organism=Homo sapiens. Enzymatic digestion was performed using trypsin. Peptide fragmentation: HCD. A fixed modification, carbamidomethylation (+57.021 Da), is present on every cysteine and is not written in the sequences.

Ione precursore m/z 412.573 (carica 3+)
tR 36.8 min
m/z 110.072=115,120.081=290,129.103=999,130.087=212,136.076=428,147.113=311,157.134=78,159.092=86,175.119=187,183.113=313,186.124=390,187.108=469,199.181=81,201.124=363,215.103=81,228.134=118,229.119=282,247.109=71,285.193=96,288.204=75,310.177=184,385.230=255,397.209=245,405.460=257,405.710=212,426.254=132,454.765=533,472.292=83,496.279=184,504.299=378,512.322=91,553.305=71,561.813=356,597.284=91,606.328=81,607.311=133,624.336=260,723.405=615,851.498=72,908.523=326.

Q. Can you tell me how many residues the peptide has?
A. Peptide length = 11 residues.

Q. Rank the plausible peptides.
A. LDVGKLHTQPK
Certainty: fairly high

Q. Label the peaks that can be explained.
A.
immonium H	110.072
y1-18	129.103
y1-17	130.087
y1	147.113
a2	201.124
int DV	215.103
y4-18^2	228.134
b2	229.119
b3-18	310.177
y7^2	426.254
y8^2	454.765
b5-17	496.279
y9^2	504.299
y10-17^2	553.305
y10^2	561.813
y6	723.405
y7	851.498
y8	908.523

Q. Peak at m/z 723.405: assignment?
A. The ion y6 gives the peak at m/z 723.405; it corresponds to the last 6 residues (LHTQPK), charge 1+.

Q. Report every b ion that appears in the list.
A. b2.